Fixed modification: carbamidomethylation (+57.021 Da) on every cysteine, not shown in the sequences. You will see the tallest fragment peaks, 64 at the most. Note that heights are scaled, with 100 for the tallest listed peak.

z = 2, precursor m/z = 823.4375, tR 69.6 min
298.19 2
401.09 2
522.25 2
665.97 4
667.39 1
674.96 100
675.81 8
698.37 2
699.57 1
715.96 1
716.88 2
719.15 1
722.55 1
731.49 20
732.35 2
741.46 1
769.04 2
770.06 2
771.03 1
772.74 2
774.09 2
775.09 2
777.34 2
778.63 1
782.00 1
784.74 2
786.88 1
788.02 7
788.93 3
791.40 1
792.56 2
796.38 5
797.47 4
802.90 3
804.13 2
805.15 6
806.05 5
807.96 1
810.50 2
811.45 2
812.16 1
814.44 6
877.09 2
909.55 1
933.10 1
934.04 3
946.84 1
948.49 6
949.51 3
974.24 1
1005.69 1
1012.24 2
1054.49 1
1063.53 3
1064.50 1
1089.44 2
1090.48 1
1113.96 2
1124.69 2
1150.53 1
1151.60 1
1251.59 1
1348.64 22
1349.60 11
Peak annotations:
m/z 948.49: y8
m/z 1063.53: y9 +D
m/z 1348.64: y12 +PTS
m/z 674.96: y12^2
m/z 731.49: y13^2 +I
m/z 788.02: y14^2 +I
m/z 698.37: b7
m/z 665.97: y12-H2O^2
m/z 814.44: precursor-H2O^2
m/z 699.57: b7 M+1
m/z 949.51: y8 M+1
m/z 1064.50: y9 M+1
m/z 1349.60: y12 M+1
Interpretation: AIIPTSDPETVFDIK (prob. 99%)
Mass error: -0.4 ppm; Explained intensity: 65%; Backbone bonds with an ion: 5 of 14; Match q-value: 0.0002; Neutral mass: 1644.860 Da

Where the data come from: The protease used was trypsin. How were the ions fragmented? By CID. Fragment m/z values are accurate only to about 0.5.